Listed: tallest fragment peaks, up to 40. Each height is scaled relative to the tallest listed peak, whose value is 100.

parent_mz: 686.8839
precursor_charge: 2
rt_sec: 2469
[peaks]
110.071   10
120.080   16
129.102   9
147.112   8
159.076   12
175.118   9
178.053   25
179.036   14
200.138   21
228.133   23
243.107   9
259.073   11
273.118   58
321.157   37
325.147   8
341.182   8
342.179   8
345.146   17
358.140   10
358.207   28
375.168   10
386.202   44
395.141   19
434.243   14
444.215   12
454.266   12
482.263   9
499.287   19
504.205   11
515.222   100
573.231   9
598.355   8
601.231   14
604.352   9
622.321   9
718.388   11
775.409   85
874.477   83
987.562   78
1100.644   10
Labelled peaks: y(7) at 775.409 | y(8) at 874.477 | y(9) at 987.562 | b(3) at 273.118 | b(4) at 386.202 | y(2) at 321.157 | a(4) at 358.207 | internal NI at 228.133 | internal NI-CO at 200.138 | b(5) at 499.287 | y(3) at 434.243 | b(2) at 159.076 | y(6) at 718.388 | y(10) at 1100.644 | y(5) at 604.352 | b(5)-NH3 at 482.263 | y(1)-H2O at 129.102 | y(1) at 147.112 | internal GNGL at 342.179 | b(6) at 598.355
First choice: SANILVGNGLIC(pam)K [90%]
Molecular formula: C59H105N17O18S | Precursor mass error: -0.9 ppm | Explained intensity: 63% | Bond coverage: 10 of 12 | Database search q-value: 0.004 | Species: Homo sapiens | Precursor neutral mass: 1371.753 Da

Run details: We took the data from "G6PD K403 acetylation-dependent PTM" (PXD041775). The sample comes from Homo sapiens. Sample conditions: strain: HEK293T; material: immunoprecipitated Flag-tagged G6PD (gel band); extract: anti-Flag immunoprecipitation, in-gel tryptic digest. Digested with trypsin. Setup: Q Exactive, HCD.